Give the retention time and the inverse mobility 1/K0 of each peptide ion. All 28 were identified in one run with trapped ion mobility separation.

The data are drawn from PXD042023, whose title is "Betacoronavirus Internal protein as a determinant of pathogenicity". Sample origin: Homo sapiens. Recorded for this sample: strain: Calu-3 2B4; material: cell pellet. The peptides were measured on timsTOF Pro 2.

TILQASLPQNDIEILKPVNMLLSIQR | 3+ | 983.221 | 54.4 min | 1.059
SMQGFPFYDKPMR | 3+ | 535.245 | 36.4 min | 0.772
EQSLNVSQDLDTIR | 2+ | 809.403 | 37.2 min | 1.055
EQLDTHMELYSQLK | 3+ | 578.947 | 35.1 min | 0.889
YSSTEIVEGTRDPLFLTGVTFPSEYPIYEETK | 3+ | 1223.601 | 51.5 min | 1.138
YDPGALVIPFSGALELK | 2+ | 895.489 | 53.3 min | 1.100
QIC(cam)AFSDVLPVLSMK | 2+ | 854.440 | 51.3 min | 1.086
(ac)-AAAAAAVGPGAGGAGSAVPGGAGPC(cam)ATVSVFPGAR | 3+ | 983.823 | 46.8 min | 1.165
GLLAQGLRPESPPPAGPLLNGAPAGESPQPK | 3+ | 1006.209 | 41.1 min | 1.062
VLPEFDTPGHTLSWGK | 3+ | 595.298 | 40.2 min | 0.798
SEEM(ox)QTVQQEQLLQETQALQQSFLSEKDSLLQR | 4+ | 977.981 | 51.2 min | 1.114
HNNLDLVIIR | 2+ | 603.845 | 35.0 min | 0.892
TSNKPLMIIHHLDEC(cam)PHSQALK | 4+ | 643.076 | 27.1 min | 0.888
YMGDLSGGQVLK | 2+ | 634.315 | 31.8 min | 0.945
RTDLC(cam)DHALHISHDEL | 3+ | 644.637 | 26.8 min | 0.854
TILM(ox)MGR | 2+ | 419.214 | 24.1 min | 0.772
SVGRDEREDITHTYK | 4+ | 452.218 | 13.4 min | 0.779
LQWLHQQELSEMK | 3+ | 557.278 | 34.7 min | 0.811
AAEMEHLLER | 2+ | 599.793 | 25.2 min | 0.914
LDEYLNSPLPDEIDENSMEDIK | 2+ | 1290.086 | 46.3 min | 1.307
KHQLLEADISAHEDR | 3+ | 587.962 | 17.9 min | 0.847
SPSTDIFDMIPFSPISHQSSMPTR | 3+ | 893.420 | 51.5 min | 0.953
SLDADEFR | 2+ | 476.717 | 24.3 min | 0.830
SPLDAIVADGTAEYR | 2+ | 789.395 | 42.4 min | 1.038
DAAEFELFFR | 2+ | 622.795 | 50.3 min | 0.885
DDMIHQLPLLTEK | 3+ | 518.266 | 42.7 min | 0.766
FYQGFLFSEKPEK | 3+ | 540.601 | 37.5 min | 0.821
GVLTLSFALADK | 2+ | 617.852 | 46.4 min | 0.939